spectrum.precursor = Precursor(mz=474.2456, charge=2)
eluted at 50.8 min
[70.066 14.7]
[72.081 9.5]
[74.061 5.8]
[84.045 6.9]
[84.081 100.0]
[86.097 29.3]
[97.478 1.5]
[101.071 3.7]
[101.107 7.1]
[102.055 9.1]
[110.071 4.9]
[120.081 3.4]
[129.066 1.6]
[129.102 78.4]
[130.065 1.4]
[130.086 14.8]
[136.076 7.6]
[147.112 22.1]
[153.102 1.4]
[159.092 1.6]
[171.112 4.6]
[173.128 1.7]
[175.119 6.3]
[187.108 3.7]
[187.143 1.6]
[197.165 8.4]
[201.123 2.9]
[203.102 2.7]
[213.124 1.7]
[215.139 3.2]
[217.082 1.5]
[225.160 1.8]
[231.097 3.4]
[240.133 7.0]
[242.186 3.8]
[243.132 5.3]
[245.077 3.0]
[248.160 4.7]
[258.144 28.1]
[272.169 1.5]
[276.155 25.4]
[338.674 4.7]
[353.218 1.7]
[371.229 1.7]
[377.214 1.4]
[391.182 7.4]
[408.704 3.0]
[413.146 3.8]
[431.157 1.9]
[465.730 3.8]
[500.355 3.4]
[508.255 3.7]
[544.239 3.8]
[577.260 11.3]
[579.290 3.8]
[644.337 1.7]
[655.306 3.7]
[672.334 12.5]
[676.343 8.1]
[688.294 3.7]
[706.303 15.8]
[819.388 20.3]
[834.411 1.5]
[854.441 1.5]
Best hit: KLEWDEK
Assignment confidence: firm, 99%
Chemical formula: C43H66N10O14 | Calculated monoisotopic mass: 946.4760 Da | Matched intensity: 74% | Bond coverage: 6 of 6 | From protein: 3-keto-steroid reductase ERG27 (ERG27, Q12452) | Protein's organism: Saccharomyces cerevisiae | Measured neutral mass: 946.477 Da | Order not fixed by the main ion series: none
Matched peaks:
[70.066 14.7] ?
[72.081 9.5] ?
[74.061 5.8] ?
[84.045 6.9] Imm-E-H2O
[84.081 100.0] Imm-K-NH3
[86.097 29.3] Imm-L/I
[97.478 1.5] ?
[101.071 3.7] ?
[101.107 7.1] a(1)
[102.055 9.1] Imm-E
[110.071 4.9] ?
[120.081 3.4] ?
[129.066 1.6] ?
[129.102 78.4] y(1)-H2O
[130.065 1.4] ?
[130.086 14.8] y(1)-NH3
[136.076 7.6] ?
[147.112 22.1] y(1)
[153.102 1.4] ?
[159.092 1.6] Imm-W
[171.112 4.6] ?
[173.128 1.7] ?
[175.119 6.3] ?
[187.108 3.7] ?
[187.143 1.6] ?
[197.165 8.4] ?
[201.123 2.9] ?
[203.102 2.7] ?
[213.124 1.7] ?
[215.139 3.2] ?
[217.082 1.5] ?
[225.160 1.8] b(2)-NH3
[231.097 3.4] ?
[240.133 7.0] ?
[242.186 3.8] b(2)
[243.132 5.3] ?
[245.077 3.0] ?
[248.160 4.7] ?
[258.144 28.1] y(2)-H2O
[272.169 1.5] ?
[276.155 25.4] y(2)
[338.674 4.7] ?
[353.218 1.7] b(3)-H2O
[371.229 1.7] b(3)
[377.214 1.4] ?
[391.182 7.4] y(3)
[408.704 3.0] ?
[413.146 3.8] EWD-H2O internal
[431.157 1.9] EWD internal
[465.730 3.8] p-NH3²⁺
[500.355 3.4] ?
[508.255 3.7] ?
[544.239 3.8] LEWD internal
[577.260 11.3] y(4)
[579.290 3.8] ?
[644.337 1.7] a(5)
[655.306 3.7] b(5)-NH3
[672.334 12.5] b(5)
[676.343 8.1] ?
[688.294 3.7] y(5)-H2O
[706.303 15.8] y(5)
[819.388 20.3] y(6)
[834.411 1.5] ?
[854.441 1.5] ?

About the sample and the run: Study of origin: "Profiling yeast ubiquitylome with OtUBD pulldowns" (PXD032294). Organism: Saccharomyces cerevisiae. Digest: trypsin. Mass spectrometer: Q Exactive.